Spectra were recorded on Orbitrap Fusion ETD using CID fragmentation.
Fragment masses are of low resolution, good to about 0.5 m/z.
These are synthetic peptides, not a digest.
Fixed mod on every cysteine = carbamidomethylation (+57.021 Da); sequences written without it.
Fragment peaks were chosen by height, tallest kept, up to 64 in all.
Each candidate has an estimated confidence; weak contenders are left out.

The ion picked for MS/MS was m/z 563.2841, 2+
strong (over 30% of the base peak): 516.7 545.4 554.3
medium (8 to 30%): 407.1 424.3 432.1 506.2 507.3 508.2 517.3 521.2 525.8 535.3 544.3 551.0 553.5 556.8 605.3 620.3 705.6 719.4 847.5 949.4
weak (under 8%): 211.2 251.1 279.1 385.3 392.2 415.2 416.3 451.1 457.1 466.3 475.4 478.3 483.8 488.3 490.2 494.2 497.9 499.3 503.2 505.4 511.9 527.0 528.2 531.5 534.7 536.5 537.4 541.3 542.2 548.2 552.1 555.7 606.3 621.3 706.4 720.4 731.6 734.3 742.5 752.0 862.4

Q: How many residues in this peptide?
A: 10 amino acid residues.

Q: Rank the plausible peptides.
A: MFQVVEKSTG
Estimated probability: 99%

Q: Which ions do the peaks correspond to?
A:
- y(4), 392.2
- y(5), 521.2
- y(6), 620.3
- y(7), 719.4
- y(8), 847.5
- y(8)^2, 424.3
- b(2), 279.1
- b(3), 407.1
- b(4), 506.2
- b(5), 605.3
- b(6), 734.3
- b(7), 862.4
- b(8), 949.4
- b(9)^2, 525.8
- y(5)-18, 503.2
- a(2), 251.1
- a(4), 478.3
- precursor-18^2, 554.3
- b(5) isotope, 606.3
- y(6) isotope, 621.3
- y(7) isotope, 720.4